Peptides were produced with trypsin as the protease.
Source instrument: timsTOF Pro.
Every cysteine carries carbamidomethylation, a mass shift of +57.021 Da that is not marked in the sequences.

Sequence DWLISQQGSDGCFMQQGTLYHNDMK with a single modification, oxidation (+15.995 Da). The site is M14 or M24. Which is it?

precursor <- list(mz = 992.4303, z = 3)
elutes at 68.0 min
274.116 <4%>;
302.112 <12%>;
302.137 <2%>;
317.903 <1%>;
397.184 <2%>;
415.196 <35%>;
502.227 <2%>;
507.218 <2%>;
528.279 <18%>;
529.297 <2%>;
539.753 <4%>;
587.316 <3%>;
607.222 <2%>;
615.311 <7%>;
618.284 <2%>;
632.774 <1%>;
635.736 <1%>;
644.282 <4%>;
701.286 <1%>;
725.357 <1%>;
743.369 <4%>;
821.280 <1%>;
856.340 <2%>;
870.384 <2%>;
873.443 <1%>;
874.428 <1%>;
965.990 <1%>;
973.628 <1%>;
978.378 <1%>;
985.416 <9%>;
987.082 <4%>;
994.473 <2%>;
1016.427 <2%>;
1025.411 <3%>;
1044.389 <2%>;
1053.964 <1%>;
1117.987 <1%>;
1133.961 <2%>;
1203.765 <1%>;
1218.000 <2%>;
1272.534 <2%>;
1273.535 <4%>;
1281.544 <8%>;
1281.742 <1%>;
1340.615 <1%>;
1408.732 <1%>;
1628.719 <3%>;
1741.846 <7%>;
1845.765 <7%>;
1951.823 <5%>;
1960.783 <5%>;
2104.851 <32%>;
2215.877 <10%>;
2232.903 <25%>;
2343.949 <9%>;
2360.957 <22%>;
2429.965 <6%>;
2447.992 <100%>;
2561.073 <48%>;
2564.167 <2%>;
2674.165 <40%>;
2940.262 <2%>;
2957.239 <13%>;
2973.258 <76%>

ion(s): y4+ at 507.218, y9++ at 539.753 and y5+ at 644.282 | fits: M14 | does not fit: M24. M14 is the site: DWLISQQGSDGCFM(+15.99)QQGTLYHNDMK.

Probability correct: 99%
Ions assigned: 507.218 [y4+]; 644.282 [y5+]; 539.753 [y9++]; 1628.719 [y13+]; 1845.765 [y15+]; 1960.783 [y16+]; 2104.851 [y18+]; 2232.903 [y19+]; 2360.957 [y20+]; 2447.992 [y21+]; 2561.073 [y22+]; 2674.165 [y23+]; 302.112 [b2+]; 415.196 [b3+]; 528.279 [b4+]; 615.311 [b5+]; 743.369 [b6+]; 2215.877 [y19-NH3+]; 2343.949 [y20-NH3+]; 2429.965 [y21-H2O+]; 1272.534 [y22-NH3++]; 397.184 [b3-H2O+]; 725.357 [b6-H2O+]; 274.116 [a2+]; 587.316 [a5+]